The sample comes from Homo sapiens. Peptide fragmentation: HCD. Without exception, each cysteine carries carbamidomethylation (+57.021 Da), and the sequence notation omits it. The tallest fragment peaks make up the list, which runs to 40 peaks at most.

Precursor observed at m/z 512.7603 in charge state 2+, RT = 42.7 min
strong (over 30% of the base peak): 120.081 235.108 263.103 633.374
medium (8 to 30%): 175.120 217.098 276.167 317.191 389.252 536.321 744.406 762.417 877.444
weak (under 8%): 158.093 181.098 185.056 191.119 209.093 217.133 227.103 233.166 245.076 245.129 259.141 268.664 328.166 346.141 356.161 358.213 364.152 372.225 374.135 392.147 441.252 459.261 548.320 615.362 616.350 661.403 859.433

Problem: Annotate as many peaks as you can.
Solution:
175.120 → y1 +R
276.167 → y2 +T
389.252 → y3 +L
536.321 → y4 +F
268.664 → y4²⁺
633.374 → y5 +P
317.191 → y5²⁺
762.417 → y6 +E
877.444 → y7 +D
263.103 → b2 +FD
392.147 → b3 +E
158.093 → y1-NH3
259.141 → y2-NH3
372.225 → y3-NH3
615.362 → y5-H2O
616.350 → y5-NH3
744.406 → y6-H2O
859.433 → y7-H2O
374.135 → b3-H2O
235.108 → a2
364.152 → a3
209.093 → int. EP-H2O
217.133 → int. PF-CO
227.103 → int. EP
245.076 → int. DE
245.129 → int. PF
358.213 → int. PFL
459.261 → int. PFLT
120.081 → Imm-F

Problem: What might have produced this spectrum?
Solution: FDEPFLTR (very strong, 99%)

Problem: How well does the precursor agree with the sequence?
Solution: Theoretical m/z 512.7585; mass error +3.4 ppm.

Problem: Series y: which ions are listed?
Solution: y1, y2, y3, y4, y5, y6 and y7.